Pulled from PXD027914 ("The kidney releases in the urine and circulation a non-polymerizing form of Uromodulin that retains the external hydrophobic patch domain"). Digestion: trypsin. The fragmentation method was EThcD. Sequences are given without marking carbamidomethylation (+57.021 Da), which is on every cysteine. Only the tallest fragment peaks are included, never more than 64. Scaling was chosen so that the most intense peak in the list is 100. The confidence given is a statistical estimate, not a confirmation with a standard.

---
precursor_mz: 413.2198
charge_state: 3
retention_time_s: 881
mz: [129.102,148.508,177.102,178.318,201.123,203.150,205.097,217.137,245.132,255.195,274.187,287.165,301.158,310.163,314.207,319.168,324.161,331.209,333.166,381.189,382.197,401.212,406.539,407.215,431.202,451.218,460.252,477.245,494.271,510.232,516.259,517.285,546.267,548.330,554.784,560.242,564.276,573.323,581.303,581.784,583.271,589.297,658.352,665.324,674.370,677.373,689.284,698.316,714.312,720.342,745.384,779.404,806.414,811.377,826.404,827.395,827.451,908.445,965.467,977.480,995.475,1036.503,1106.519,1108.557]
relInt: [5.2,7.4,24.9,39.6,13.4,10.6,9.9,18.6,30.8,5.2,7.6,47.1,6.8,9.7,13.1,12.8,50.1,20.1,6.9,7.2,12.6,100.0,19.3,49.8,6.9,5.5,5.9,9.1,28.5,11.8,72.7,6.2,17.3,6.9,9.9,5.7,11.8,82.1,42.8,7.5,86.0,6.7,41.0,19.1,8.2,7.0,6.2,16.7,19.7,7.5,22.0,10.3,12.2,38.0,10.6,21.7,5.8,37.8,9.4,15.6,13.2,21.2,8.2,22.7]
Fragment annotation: 573.323: y(5); 287.165: y(5)(2+); 674.370: y(6) +T; 460.252: z(4); 658.352: z(6) +TP; 745.384: z(7) +S; 965.467: z(9) +GY; 1036.503: z(10) +A; 477.245: b(5); 564.276: b(6) +S; 665.324: b(7) +T; 333.166: b(7)(2+); 546.267: b(11)(2+); 203.150: c(2) +KG; 274.187: c(3) +A; 331.209: c(4) +G; 494.271: c(5) +Y; 581.303: c(6) +S; 779.404: c(8) +TP; 908.445: c(9) +E; 995.475: c(10) +S; 1108.557: c(11) +L; 554.784: c(11)(2+); 129.102: y(1)-H2O; 324.161: b(7)-H2O(2+); 407.215: prec-H2O(3+); 201.123: SL internal
Leading candidate: KGAGYSTPESLK
Chance of being right: 99%
Next best: nothing close
Formula: C54H88N14O19; Precursor error: +2.1 ppm; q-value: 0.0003